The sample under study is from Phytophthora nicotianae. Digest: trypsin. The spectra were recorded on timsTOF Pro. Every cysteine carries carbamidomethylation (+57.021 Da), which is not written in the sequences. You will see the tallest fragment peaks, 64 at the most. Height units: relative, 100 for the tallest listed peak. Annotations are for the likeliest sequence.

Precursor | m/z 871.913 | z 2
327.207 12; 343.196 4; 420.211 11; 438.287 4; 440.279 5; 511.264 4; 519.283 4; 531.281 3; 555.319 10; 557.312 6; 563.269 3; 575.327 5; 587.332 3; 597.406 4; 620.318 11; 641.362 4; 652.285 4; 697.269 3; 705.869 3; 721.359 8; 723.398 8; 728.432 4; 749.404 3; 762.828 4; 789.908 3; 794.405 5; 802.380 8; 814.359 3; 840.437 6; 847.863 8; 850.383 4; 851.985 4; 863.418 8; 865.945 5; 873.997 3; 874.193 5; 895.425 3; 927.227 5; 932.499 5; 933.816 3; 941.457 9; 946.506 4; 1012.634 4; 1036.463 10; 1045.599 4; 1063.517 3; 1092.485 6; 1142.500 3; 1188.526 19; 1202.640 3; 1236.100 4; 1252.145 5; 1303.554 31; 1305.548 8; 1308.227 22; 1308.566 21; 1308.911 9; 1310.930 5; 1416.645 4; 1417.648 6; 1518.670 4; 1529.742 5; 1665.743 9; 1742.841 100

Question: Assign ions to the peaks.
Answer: 327.207 = b(4), 420.211 = y(4), 440.279 = b(5), 519.283 = y(5), 555.319 = b(6), 620.318 = y(6), 652.285 = y(12)^2+, 794.405 = y(8), 802.380 = b(8), 863.418 = precursor-NH3^2+, 941.457 = y(9), 1036.463 = b(10), 1188.526 = y(11), 1303.554 = y(12), 1416.645 = y(13), 1417.648 = y(13) isotope, 1529.742 = y(14), 1742.841 = precursor

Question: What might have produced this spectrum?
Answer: AAAILDSCFSSTVSADK
Certainty: 0.99

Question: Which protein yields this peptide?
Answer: Uncharacterized protein (L914_18722, W2I2V0), residues 18 to 34 (not unique: other genes encoding it, 1).

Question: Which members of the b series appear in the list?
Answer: b4, b5, b6, b8 and b10.

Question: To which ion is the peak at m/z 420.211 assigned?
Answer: m/z 420.211 is labelled y(4), which refers to the last 4 residues (SADK), charge 1+.